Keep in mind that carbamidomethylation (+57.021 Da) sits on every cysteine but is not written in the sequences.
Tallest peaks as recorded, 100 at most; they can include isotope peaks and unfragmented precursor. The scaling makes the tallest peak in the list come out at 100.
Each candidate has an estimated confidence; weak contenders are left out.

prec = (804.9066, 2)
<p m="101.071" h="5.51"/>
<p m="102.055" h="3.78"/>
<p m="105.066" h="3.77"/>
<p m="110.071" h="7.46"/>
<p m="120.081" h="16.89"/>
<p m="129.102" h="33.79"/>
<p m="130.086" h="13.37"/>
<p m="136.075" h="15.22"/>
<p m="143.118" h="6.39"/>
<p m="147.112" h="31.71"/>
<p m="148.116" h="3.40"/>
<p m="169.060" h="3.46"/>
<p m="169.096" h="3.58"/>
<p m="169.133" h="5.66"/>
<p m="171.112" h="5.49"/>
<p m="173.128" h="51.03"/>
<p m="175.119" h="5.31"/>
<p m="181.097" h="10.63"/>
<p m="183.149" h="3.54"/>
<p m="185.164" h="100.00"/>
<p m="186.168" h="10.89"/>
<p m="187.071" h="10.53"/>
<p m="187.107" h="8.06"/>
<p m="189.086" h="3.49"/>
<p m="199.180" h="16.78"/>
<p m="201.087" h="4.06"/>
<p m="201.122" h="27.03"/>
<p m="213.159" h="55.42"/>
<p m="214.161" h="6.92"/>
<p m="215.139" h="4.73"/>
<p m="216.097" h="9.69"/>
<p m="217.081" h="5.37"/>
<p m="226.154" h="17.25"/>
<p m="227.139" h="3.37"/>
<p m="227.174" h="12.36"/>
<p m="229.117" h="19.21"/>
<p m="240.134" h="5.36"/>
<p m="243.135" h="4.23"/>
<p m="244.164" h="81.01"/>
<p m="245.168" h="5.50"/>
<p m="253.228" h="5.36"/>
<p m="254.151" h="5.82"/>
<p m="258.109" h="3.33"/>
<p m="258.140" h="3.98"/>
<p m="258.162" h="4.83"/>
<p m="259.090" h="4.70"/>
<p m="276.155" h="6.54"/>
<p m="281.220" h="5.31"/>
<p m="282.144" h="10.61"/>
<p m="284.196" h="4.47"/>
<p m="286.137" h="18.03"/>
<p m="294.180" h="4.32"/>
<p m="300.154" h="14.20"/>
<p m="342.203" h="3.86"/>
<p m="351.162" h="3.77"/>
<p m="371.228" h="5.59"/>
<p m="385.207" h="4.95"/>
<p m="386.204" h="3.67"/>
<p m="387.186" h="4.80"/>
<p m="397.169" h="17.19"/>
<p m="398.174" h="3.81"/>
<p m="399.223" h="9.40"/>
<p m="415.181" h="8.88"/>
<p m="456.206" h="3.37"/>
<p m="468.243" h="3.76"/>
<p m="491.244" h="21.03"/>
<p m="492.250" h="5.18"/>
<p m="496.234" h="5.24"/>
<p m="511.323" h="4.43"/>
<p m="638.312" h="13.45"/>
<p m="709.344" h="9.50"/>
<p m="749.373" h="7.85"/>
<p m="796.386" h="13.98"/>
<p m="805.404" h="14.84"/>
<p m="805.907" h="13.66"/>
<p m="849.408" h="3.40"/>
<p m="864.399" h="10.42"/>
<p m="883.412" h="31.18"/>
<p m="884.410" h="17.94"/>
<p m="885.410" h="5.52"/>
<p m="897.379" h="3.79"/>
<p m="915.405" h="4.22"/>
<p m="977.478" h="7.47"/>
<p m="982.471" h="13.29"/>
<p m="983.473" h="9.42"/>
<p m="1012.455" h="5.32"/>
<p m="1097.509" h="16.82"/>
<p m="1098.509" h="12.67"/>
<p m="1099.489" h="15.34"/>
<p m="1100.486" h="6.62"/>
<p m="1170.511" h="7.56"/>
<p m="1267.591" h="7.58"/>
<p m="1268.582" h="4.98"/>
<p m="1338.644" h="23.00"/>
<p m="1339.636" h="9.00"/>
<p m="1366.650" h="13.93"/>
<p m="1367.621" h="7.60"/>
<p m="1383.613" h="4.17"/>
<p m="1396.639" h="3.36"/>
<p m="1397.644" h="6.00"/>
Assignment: IVEGLDVSSAFSQEK [very strong, 99%]
Calculated mass: 1607.8043 Da; Matched intensity: 47%; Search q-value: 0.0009; Neutral mass: 1607.799 Da
Identified fragments:
m/z 147.112: y1
m/z 276.155: y2
m/z 491.244: y4
m/z 638.312: y5
m/z 709.344: y6
m/z 796.386: y7
m/z 883.412: y8
m/z 982.471: y9
m/z 1097.509: y10
m/z 213.159: b2
m/z 342.203: b3
m/z 399.223: b4
m/z 129.102: y1-H2O
m/z 130.086: y1-NH3
m/z 386.204: y3-H2O
m/z 387.186: y3-NH3
m/z 185.164: a2
m/z 371.228: a4
m/z 282.144: int EGL-H2O
m/z 286.137: int VEG
m/z 300.154: int EGL
m/z 385.207: int GLDV
m/z 415.181: int EGLD
m/z 101.071: imm. Q
m/z 102.055: imm. E
m/z 120.081: imm. F
m/z 148.116: y1+i
m/z 186.168: a2+i
m/z 214.161: b2+i
m/z 492.250: y4+i
m/z 884.410: y8+i
m/z 885.410: y8+2i
m/z 983.473: y9+i
m/z 1098.509: y10+i

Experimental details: Proteolysis: trypsin. MS2 spectra: HCD, acquired on Q Exactive.